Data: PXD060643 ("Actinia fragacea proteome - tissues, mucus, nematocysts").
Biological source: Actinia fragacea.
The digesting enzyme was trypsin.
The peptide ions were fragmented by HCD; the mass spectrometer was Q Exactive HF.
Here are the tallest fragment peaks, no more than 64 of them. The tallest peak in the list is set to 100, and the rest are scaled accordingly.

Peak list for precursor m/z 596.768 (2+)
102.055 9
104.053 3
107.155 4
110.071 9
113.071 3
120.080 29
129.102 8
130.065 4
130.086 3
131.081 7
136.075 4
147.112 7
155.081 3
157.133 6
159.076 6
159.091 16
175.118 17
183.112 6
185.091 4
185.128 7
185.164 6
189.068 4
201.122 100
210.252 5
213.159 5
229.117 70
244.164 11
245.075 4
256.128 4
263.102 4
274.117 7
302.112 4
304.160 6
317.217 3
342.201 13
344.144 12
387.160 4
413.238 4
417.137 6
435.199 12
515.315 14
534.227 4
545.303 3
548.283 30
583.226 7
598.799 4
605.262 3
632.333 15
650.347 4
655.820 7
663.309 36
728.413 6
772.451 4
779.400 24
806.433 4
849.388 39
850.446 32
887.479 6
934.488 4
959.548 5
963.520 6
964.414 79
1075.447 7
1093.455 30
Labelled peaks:
- 175.118: y1 +R
- 304.160: y2 +E
- 435.199: y3 +M
- 548.283: y4 +L
- 663.309: y5 +D
- 849.388: y6 +W
- 964.414: y7 +D
- 1093.455: y8 +E
- 229.117: b2 +VE
- 344.144: b3 +D
- 1075.447: y8-H2O
- 201.122: a2
- 245.075: internal-ED
- 274.117: internal-DW-CO
- 302.112: internal-DW
- 417.137: internal-DWD
- 102.055: E immonium
- 104.053: M immonium
- 159.091: W immonium
Possible peptides:
1) VEDWDLMER (almost certain)
Theoretical neutral mass: 1191.5230 Da; Matched intensity: 60%; Bond coverage: 8 of 8; Measured neutral mass: 1191.521 Da; Cleavage: one end was not made by the enzyme; Order not fixed by the main ion series: none